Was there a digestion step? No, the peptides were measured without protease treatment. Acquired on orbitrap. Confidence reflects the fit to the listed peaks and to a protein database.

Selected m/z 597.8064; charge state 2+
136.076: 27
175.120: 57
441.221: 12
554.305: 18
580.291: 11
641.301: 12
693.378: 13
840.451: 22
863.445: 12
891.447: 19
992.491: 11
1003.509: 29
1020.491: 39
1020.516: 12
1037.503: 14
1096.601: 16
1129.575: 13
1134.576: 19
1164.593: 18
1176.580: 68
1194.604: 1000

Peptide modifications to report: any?
The answer is no.

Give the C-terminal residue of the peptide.
That is arginine (R).

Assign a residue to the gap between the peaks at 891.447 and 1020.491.
The gap equals 129.044 and corresponds to glutamate (E), which has a residue mass of 129.043.

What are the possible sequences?
SSYFRIHER
Conf.: 99%

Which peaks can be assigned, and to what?
ion	m/z
p	1194.604
y1	175.120
b8	1020.491
y7-NH3	1003.509
imm. Y	136.076
y6-NH3	840.451
b7	891.447
y4	554.305
y5-NH3	693.378
b5	641.301
y3	441.221
a8	992.491